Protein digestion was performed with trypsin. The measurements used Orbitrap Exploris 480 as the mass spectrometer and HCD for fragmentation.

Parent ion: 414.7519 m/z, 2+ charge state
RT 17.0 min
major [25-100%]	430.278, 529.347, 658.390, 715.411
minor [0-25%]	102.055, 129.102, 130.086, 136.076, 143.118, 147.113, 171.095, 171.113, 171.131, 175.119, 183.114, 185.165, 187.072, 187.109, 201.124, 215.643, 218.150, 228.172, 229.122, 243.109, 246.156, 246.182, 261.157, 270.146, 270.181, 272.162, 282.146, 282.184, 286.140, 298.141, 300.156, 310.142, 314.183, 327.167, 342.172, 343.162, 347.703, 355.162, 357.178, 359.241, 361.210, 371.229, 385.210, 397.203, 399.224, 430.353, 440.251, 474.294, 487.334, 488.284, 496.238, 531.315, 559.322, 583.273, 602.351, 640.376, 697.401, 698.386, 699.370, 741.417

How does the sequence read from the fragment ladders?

The precursor's neutral mass is 827.489 Da, given m/z 414.7519 and charge 2+.

y ions read from the C-terminal end; the starting point is water plus a proton (19.018):
y1 175.119: +156.101 = R
y2 246.156: +71.037 = A
y3 359.241: +113.085 = L/I
y4 430.278: +71.037 = A
y5 529.347: +99.069 = V
y6 658.390: +129.043 = E
y7 715.411: +57.021 = G
MH+ - last y ion: 113.09 = L/I

Here is the b series, read from the N-terminus and starting from a proton (1.007):
b2 171.113: +170.106 = a gap that fits A + V, or G + L/I (order open)
b3 300.156: +129.043 = E
b4 399.224: +99.068 = V

The peptide that matches is IGEVALAR, with a calculated mass of 827.487 Da. The mass differences alone cannot distinguish L from I.

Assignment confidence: very strong, 99%
Labelled peaks:
- 175.119: y1
- 246.156: y2
- 359.241: y3
- 430.278: y4
- 215.643: y4(2+)
- 529.347: y5
- 658.390: y6
- 715.411: y7
- 171.113: b2
- 300.156: b3
- 399.224: b4
- 640.376: y6-H2O
- 697.401: y7-H2O
- 698.386: y7-NH3
- 282.146: b3-H2O
- 143.118: a2
- 272.162: a3
- 371.229: a4
- 187.072: GE internal
- 286.140: GEV internal
- 357.178: GEVA internal
- 102.055: immonium E